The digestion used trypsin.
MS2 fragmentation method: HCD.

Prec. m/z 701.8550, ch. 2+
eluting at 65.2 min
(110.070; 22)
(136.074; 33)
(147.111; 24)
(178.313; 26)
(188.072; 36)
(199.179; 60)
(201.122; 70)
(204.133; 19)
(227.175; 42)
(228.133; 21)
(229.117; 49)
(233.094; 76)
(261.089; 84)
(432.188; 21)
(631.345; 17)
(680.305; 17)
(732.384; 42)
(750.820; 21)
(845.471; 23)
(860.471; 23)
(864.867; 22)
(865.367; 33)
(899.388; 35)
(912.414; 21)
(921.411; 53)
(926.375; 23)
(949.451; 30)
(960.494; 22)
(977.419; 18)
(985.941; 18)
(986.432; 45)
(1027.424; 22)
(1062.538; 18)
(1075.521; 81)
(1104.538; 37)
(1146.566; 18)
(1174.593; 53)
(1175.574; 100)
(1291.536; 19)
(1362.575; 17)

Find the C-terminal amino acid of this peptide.
Residue: lysine (K).

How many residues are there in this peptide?
The peptide is 12 residues long.

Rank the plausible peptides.
DIVDDLTLENQK
Assignment confidence: very high
Also possible: -

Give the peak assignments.
y1: 147.11
y5: 631.35
y6: 732.38
y7: 845.47
y8: 960.49
y9: 1075.52
y10: 1174.59
b2: 229.12
a2: 201.12

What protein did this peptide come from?
RHTO0S02e08900g1_1 (RHTO0S_02e08900g, A0A061ANQ9, Rhodotorula toruloides), residues 179 to 190 (not unique: other genes encoding it, 2).